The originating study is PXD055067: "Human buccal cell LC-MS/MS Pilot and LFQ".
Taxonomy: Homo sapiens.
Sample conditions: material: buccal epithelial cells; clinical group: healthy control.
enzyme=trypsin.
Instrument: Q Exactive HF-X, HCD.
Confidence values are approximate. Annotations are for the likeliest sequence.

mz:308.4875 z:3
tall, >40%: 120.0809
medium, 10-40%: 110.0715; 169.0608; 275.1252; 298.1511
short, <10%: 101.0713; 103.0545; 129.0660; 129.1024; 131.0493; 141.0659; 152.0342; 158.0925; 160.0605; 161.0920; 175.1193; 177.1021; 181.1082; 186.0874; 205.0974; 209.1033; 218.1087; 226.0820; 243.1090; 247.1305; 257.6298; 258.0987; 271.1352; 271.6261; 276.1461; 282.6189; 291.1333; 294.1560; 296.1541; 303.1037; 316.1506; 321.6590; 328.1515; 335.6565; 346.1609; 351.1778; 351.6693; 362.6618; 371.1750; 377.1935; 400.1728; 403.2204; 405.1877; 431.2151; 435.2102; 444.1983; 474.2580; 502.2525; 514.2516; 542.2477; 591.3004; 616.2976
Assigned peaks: y2 +AA 161.0920; y3 +H 298.1511; y4 +H 435.2102; y4++ 218.1087; y6 +GV 591.3004; y6++ 296.1541; b2 +FG 205.0974; y7-NH3++ 351.6693; a2 177.1021; int. GQ-CO 158.0925; int. HA-CO 181.1082; int. GQ 186.0874; int. HA 209.1033; int. GQG 243.1090; int. HH-CO 247.1305; int. HH 275.1252; int. GVH 294.1560; int. HHA 346.1609; int. GVHH 431.2151; imm. Q 101.0713; imm. H 110.0715; imm. F 120.0809
Shortlist:
1. FGQGVHHAA - strong, 95%
Calculated monoisotopic mass: 922.4409 Da
Error: -0.3 ppm
Explained intensity: 69%
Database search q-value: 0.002
Protein: Suprabasin (SBSN, Q6UWP8)
Organism: Homo sapiens